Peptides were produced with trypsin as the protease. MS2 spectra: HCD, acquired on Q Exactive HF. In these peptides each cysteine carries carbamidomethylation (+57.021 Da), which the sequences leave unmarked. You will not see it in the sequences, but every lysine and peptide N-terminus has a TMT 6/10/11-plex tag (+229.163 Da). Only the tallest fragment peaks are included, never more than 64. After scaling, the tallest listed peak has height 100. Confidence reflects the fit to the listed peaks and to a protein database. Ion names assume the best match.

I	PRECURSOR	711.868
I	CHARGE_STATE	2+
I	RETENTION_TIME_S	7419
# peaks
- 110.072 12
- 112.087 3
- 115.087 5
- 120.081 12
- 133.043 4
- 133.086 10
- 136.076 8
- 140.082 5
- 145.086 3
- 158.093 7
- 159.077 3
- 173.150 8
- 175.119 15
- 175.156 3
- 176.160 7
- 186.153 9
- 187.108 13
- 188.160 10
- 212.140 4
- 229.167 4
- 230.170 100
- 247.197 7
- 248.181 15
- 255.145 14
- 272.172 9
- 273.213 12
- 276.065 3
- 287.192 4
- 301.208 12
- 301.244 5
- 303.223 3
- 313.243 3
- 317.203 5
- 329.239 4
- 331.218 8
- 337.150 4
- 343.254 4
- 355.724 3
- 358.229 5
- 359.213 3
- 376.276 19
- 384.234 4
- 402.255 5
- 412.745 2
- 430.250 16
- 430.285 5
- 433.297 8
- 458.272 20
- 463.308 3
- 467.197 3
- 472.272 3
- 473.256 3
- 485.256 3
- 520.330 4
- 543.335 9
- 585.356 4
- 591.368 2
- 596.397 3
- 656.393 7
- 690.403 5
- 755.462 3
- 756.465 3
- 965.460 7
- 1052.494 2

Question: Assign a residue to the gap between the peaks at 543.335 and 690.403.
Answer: It works out to 147.068, which fits phenylalanine (F) (residue mass 147.068).

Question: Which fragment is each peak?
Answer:
| m/z | ion |
|---|---|
| 175.119 | y1 |
| 272.172 | y2 |
| 458.272 | y4 |
| 301.208 | b1 |
| 430.250 | b2 |
| 543.335 | b3 |
| 690.403 | b4 |
| 965.460 | b6 |
| 1052.494 | b7 |
| 158.093 | y1-NH3 |
| 255.145 | y2-NH3 |
| 273.213 | a1 |
| 402.255 | a2 |
| 112.087 | R-NH3 immonium |
| 120.081 | F immonium |
| 133.043 | C(cam) immonium |
| 230.170 | tag ion |

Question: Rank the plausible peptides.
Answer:
- AELFCDSVPR (very high)

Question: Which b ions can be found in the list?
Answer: b1, b2, b3, b4, b6 and b7.

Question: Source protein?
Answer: Cyclophilin type peptidyl-prolyl cis-trans isomerase (EMIHUDRAFT_205479, R1EIE6), residues 180 to 189; it is shared, with other genes numbering 1.

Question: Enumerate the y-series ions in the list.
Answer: y1, y2 and y4.

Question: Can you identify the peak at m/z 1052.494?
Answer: That's b7 at m/z 1052.494, in other words the first 7 residues (AELFCDS), charge 1+.